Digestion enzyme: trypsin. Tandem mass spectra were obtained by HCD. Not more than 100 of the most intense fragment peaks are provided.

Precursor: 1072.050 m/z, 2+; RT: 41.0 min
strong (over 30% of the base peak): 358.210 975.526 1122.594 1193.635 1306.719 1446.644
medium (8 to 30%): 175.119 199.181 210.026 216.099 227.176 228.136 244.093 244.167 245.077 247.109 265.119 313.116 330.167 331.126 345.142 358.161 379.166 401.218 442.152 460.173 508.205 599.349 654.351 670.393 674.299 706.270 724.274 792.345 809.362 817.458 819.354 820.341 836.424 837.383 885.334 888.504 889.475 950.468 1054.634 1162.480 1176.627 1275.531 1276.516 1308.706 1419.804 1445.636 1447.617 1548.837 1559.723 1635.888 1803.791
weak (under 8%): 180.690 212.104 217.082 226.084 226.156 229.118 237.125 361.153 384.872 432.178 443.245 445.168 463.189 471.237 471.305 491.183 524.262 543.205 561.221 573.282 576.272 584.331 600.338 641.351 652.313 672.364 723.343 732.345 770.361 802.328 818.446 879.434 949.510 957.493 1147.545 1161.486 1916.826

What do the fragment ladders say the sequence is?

Precursor record: m/z 1072.050 | charge 2+ | neutral mass 2142.085 Da.

Beginning at water plus a proton (19.018), read the y ions from the C-terminus:
y2 244.167: +225.149 = maybe K + P; order not shown
y3 358.210: +114.043 = N
y5 599.349: +241.139 = maybe L/I + Q; order not shown
y6 670.393: +71.044 = A
y7 817.458: +147.065 = F
y8 888.504: +71.046 = A
y9 975.526: +87.022 = S
y10 1122.594: +147.068 = F
y11 1193.635: +71.041 = A
y12 1306.719: +113.084 = L/I
y13 1419.804: +113.085 = L/I
y14 1548.837: +129.033 = E
y15 1635.888: +87.051 = S
Going from the last y ion to the whole peptide (MH+): 507.20 = a stretch that the mass alone does not identify

In the b series, reading runs from the N-terminus and begins at a proton (1.007):
b2 265.119: +264.112 = maybe T + Y; order not shown
b3 379.166: +114.047 = N
b4 508.205: +129.039 = E
b6 724.274: +216.069 = maybe D + T, or E + S; order not shown

From these steps alone: {264.112}NESELLAFSAFA{241.139}N{225.149}. Mass does not tell L from I, so L stands for either.

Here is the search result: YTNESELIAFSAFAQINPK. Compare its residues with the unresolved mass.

The gap of 264.112 is YT, calculated 264.111.
The gap of 241.139 is QI, calculated 241.143.
The gap of 225.149 is PK, calculated 225.148.
The peptide's calculated mass is 2142.063 Da.

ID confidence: 0.90
Annotation:
y11: 1193.64
y10: 1122.59
y9: 975.53
y12: 1306.72
y3: 358.21
y2: 244.17
internal LI: 227.18
y13: 1419.80
y8: 888.50
y6: 670.39
internal LI-CO: 199.18
internal NE: 244.09
y7: 817.46
y5: 599.35
b4: 508.21
y15: 1635.89
b7-NH3: 820.34
b7-H2O: 819.35
internal TN: 216.10
internal SEL: 330.17
internal NES-H2O: 313.12
b6-H2O: 706.27
b2-H2O: 247.11
b2: 265.12
y14: 1548.84
b6: 724.27
y11-NH3: 1176.63
internal NES: 331.13
internal TNE: 345.14
internal IN: 228.14
b3: 379.17
b3-H2O: 361.15
y15++: 818.45
a2: 237.13
internal ES: 217.08
internal NE-H2O: 226.08
y2-H2O: 226.16
internal NP: 212.10
b4-NH3: 491.18